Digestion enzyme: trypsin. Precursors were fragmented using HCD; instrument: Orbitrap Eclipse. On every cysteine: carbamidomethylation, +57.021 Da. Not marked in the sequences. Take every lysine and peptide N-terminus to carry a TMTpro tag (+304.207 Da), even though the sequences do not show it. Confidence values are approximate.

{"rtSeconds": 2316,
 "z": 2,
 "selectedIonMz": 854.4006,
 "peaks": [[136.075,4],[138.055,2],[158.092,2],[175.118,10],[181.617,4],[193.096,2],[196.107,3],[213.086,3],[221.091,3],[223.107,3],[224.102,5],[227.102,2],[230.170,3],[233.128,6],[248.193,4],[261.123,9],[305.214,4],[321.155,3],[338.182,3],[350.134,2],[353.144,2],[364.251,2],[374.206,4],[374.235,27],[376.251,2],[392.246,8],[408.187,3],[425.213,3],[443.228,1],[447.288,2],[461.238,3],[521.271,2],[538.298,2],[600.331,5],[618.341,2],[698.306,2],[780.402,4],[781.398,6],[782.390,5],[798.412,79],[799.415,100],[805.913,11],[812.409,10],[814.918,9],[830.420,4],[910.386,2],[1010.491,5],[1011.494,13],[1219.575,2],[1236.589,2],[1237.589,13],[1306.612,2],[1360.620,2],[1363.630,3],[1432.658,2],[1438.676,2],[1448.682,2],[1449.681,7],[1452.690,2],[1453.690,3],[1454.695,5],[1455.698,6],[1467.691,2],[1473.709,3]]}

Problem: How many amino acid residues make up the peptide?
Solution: The peptide is 11 residues long.

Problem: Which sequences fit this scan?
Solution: S[Phospho]PEPDPYLSYR, confident, 99%

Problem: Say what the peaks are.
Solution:
798.412  y6
812.409  b5-H3PO4
175.118  y1
1010.491  y8
600.331  b3-H3PO4
305.214  cleaved tag
374.206  internal PYL
780.402  y6-H2O
136.075  immonium Y
321.155  y2-NH3
338.182  y2
425.213  y3
461.238  internal PYLS
408.187  y3-NH3
538.298  y4
158.092  y1-NH3
521.271  y4-NH3
1236.589  y10
698.306  b3
910.386  b5

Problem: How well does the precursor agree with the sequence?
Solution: The error is -0.7 ppm relative to the theoretical m/z of 854.4012.

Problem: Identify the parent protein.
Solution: Dual specificity protein kinase CLK3 (CLK3, P49761), residues 9 to 19.